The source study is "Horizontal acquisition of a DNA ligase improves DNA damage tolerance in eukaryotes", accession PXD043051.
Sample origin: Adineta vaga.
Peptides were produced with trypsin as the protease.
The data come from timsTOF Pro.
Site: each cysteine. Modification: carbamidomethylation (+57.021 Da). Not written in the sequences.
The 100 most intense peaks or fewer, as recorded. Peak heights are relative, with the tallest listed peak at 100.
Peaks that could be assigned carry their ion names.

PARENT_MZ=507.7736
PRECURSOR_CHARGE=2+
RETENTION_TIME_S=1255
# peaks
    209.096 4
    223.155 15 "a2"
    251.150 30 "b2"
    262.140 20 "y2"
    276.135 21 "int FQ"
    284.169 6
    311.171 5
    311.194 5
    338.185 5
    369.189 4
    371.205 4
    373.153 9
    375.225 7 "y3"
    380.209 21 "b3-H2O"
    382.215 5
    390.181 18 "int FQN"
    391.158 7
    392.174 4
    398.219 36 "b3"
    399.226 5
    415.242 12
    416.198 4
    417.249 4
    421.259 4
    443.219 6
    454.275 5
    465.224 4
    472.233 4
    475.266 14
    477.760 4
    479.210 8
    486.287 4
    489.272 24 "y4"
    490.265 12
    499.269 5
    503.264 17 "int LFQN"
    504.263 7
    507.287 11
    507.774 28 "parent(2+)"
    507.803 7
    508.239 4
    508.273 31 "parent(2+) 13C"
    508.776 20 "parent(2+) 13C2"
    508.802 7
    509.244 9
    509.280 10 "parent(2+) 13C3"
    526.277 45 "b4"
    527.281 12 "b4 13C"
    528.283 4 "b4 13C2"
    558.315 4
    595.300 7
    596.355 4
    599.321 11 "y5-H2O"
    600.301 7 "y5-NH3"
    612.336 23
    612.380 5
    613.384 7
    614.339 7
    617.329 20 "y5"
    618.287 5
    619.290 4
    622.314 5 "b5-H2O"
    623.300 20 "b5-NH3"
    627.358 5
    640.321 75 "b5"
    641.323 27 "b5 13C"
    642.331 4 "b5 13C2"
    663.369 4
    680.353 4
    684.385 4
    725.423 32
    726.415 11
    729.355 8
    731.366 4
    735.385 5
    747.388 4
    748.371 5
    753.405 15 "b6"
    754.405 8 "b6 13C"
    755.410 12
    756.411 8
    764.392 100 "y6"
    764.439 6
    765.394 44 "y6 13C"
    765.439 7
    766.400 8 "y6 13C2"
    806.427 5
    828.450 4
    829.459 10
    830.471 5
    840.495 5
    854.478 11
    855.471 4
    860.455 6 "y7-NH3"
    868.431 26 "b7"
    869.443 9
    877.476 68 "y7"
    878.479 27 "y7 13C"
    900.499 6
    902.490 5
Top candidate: HLFQNIDK [very high, 99%]
Elemental formula: C46H71N13O13
Bond coverage: 7 of 7
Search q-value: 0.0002
Order not fixed by the main ion series: none